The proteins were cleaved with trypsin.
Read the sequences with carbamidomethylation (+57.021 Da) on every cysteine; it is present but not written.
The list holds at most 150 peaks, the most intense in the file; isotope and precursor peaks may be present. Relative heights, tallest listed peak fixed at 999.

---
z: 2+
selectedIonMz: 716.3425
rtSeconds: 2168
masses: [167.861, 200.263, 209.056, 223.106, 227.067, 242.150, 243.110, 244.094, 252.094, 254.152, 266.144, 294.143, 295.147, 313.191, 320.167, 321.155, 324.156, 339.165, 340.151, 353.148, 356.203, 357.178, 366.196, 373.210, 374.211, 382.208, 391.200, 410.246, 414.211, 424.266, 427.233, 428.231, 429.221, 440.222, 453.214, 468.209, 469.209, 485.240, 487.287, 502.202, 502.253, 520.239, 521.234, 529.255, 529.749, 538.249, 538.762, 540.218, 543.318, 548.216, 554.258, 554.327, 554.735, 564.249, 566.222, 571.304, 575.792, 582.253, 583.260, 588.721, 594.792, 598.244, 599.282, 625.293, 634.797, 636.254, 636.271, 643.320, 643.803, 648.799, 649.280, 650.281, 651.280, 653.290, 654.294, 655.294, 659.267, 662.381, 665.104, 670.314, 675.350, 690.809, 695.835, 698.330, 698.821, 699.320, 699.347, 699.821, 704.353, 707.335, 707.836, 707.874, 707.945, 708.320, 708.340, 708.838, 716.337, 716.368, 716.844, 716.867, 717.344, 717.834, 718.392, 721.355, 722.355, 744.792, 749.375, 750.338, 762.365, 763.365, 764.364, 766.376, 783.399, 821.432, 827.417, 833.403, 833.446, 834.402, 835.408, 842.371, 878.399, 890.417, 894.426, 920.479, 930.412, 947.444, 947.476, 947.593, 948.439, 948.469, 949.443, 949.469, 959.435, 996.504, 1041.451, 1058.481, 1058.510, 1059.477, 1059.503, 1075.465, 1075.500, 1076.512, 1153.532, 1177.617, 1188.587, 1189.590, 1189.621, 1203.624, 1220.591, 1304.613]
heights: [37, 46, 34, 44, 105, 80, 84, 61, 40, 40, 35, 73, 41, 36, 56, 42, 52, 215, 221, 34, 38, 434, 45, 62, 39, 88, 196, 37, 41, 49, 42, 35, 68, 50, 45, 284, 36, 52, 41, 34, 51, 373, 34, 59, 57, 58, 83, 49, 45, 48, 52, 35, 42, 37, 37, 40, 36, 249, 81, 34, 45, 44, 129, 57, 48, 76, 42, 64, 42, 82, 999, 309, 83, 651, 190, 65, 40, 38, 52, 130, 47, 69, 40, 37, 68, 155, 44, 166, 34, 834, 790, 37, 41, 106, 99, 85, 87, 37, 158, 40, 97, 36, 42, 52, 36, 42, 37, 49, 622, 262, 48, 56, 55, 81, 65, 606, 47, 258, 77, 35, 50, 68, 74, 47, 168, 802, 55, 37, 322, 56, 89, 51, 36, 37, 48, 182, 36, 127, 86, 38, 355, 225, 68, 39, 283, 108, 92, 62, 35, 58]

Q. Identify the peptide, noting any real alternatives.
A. QDLQNALEESER
Chance of being right: 99%

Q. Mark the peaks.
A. 649.28 -> y5, 707.34 -> p-H2O^2+, 947.44 -> y8, 707.84 -> p-H2O^2+ M+1, 653.29 -> b6-NH3, 762.37 -> y6, 833.40 -> y7, 357.18 -> b3, 520.24 -> y4, 1075.50 -> y9, 948.44 -> y8 M+1, 650.28 -> y5 M+1, 468.21 -> b4-NH3, 1188.59 -> y10, 763.37 -> y6 M+1, 834.40 -> y7 M+1, 582.25 -> b5-NH3, 1076.51 -> y9 M+1, 340.15 -> b3-NH3, 339.17 -> b3-H2O, 391.20 -> y3, 654.29 -> b6-NH3 M+1, 1058.48 -> y9-NH3, 930.41 -> y8-NH3, 670.31 -> b6, 599.28 -> b5, 1059.48 -> y9-NH3 M+1, 1189.59 -> y10 M+1, 227.07 -> b2-NH3, 949.44 -> y8 M+2, 716.34 -> p^2+, 243.11 -> internal-QN, 651.28 -> y5 M+2, 583.26 -> b5-NH3 M+1, 242.15 -> internal-LQ, 835.41 -> y7 M+2, 894.43 -> b8-H2O, 655.29 -> b6-NH3 M+2, 244.09 -> b2, 529.26 -> y9-H2O^2+, 538.25 -> y9^2+, 529.75 -> y9-NH3^2+, 766.38 -> b7-NH3, 783.40 -> b7, 485.24 -> b4, 764.36 -> y6 M+2, 594.79 -> y10^2+, 427.23 -> internal-LQNA, 643.80 -> y11-NH3^2+, 469.21 -> b4-NH3 M+1

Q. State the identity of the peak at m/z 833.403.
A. m/z 833.403: y7, the last 7 residues (ALEESER), charge 1+.

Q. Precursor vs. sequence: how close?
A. The deviation from the calculated m/z of 716.3392 is +4.7 ppm.

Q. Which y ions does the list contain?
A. y3, y4, y5, y6, y7, y8, y9 and y10.